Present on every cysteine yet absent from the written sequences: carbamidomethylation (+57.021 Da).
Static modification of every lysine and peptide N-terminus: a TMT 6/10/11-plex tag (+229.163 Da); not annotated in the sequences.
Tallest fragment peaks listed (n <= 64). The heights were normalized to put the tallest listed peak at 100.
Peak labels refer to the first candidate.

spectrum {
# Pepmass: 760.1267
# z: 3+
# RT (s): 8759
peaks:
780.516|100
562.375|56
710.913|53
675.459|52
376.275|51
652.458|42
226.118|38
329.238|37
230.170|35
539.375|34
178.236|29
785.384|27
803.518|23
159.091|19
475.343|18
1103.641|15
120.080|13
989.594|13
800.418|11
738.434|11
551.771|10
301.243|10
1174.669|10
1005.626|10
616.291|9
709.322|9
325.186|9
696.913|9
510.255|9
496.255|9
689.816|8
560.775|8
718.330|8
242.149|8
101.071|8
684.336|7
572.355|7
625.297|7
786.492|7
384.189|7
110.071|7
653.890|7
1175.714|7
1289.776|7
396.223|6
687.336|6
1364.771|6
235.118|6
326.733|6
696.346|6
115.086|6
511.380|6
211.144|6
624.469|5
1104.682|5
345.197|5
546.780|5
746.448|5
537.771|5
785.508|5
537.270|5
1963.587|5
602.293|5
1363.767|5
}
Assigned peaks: 376.275 is y1 +K, 475.343 is y2 +V, 562.375 is y3 +S, 675.459 is y4 +L, 803.518 is y5 +Q, 989.594 is y6 +W, 1103.641 is y7 +N, 1174.669 is y8 +A, 329.238 is b1 +V, 539.375 is b3 +PI, 652.458 is b4 +I, 780.516 is b5 +Q, 1005.626 is b7 +PQ, 1289.776 is b10 +VAN, 785.508 is y5-H2O, 786.492 is y5-NH3, 301.243 is a1, 511.380 is a3, 211.144 is internal PI, 226.118 is internal QP, 242.149 is internal IQ, 325.186 is internal PQV, 396.223 is internal PQVA, 696.346 is internal PQVANW, 101.071 is imm(Q), 159.091 is imm(W), 230.170 is whole tag
Possible sequences:
1. VPIIQPQVANWQLSVK [99%]
Theoretical neutral mass: 2277.3615 Da | Matched intensity: 64% | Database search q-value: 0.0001 | From protein: Propionyl-CoA carboxylase alpha chain, mitochondrial (PCCA, A0ABI7WMW2) | Protein's organism: Felis catus

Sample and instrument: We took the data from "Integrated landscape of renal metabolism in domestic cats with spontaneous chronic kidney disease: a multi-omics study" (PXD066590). Material from Felis catus was analysed. The sample: material: kidney medulla. Peptides were generated by digestion with trypsin. Run on Orbitrap Fusion Lumos.